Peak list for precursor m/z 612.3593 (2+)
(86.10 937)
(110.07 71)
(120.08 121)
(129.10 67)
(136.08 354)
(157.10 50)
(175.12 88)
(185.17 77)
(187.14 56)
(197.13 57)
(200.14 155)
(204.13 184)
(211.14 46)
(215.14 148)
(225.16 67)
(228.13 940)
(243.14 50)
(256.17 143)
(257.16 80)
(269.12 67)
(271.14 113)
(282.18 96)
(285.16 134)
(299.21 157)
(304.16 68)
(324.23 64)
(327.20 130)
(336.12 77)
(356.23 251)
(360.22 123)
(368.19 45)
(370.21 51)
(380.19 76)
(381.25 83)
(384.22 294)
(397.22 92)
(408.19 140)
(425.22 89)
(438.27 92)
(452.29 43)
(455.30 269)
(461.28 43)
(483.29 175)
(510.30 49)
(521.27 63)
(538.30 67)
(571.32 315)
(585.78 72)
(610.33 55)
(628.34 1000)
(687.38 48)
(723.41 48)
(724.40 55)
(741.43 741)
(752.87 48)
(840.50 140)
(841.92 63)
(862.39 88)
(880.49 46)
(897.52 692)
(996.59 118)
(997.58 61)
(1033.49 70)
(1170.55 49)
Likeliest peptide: GGIVGVIGPNGVGK, probability 99%
Formula: C54H94N16O16
Share of listed intensity explained: 69%
Cleavages seen: 8 of 13
Organism: Frankia alni
Precursor neutral mass: 1222.704 Da
Order not shown by the fragments: G1-I3, P9-N10, G11-V12, G13-K14
What each peak is:
204.13  y2+
360.22  y4+
571.32  y6+
628.34  y7+
741.43  y8+
840.50  y9+
897.52  y10+
228.13  b3+
327.20  b4+
384.22  b5+
483.29  b6+
129.10  y1-H2O+
724.40  y8-NH3+
880.49  y10-NH3+
200.14  a3+
299.21  a4+
356.23  a5+
455.30  a6+
157.10  internal VG
256.17  internal VGV
269.12  internal GPN
271.14  internal NGV
368.19  internal PNGV
425.22  internal PNGVG
86.10  immonium L/I

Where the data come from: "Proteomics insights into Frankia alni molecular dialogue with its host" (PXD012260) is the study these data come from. The sample under study is from Frankia alni ACN14a. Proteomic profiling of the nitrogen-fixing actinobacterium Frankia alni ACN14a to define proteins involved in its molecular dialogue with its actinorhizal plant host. The sample: strain: ACN14a. Proteins were proteolysed with trypsin. Acquisition was done on Q Exactive.